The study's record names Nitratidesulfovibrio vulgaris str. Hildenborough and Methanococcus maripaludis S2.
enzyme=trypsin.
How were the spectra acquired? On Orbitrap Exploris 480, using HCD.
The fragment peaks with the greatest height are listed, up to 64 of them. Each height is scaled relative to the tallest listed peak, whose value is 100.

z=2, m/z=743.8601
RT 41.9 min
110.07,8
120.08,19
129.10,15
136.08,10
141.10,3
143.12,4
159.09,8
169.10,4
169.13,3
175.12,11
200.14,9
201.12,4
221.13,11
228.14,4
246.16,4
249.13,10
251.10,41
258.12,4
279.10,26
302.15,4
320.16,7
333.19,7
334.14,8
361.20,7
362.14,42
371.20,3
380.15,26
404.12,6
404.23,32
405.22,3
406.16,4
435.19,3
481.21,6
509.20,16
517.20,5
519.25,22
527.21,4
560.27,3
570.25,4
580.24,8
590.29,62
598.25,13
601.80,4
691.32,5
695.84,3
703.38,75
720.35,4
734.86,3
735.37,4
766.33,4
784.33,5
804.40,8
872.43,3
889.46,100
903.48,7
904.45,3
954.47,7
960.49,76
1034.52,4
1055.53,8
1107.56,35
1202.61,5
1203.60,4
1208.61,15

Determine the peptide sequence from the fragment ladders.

Precursor m/z 743.8601 at 2+ works out to 1485.706 Da neutral mass.

y series, reading in from the C-terminus, initial value water plus a proton (19.018):
y1 175.12: +156.10 = R
y2 246.16: +71.04 = A
y3 333.19: +87.03 = S
y4 404.23: +71.04 = A
y5 519.25: +115.02 = D
y6 590.29: +71.04 = A
y7 703.38: +113.09 = L/I
y8 889.46: +186.08 = W
y9 960.49: +71.03 = A
y10 1107.56: +147.07 = F
y11 1208.61: +101.05 = T
Remainder from the last y ion to MH+: 278.10 = a gap, perhaps D + Y, or F + M

In the b series, reading runs from the N-terminus and begins at a proton (1.007):
b2 279.10: +278.09 = a gap, perhaps D + Y, or F + M, or M + M(+15.99)
b3 380.15: +101.05 = T
b4 527.21: +147.06 = F
b5 598.25: +71.04 = A
b6 784.33: +186.08 = W

Reading, N- to C-terminus: [278.09 Da]TFAWLADASAR (unresolved stretches are given as masses). L is written for L/I.

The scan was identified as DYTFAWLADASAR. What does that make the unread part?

DY accounts for the 278.09 gap (calc. 278.090).
Whole peptide: calculated 1485.689 Da, measured 1485.706.

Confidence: secure
Marked peaks:
175.12 y1 +R
246.16 y2 +A
333.19 y3 +S
404.23 y4 +A
519.25 y5 +D
590.29 y6 +A
703.38 y7 +L
889.46 y8 +W
960.49 y9 +A
1107.56 y10 +F
1208.61 y11 +T
279.10 b2 +DY
380.15 b3 +T
527.21 b4 +F
598.25 b5 +A
784.33 b6 +W
872.43 y8-NH3
362.14 b3-H2O
509.20 b4-H2O
766.33 b6-H2O
251.10 a2
221.13 int TF-CO
249.13 int TF
258.12 int AW
302.15 int TFA-H2O
320.16 int TFA
120.08 imm(F)
136.08 imm(Y)
159.09 imm(W)
Likely also present: LGLPAMVLMENAAR, charge 2, m/z 743.41; its peaks: y6 691.32, y7 804.40, y8 903.48, y11 1202.61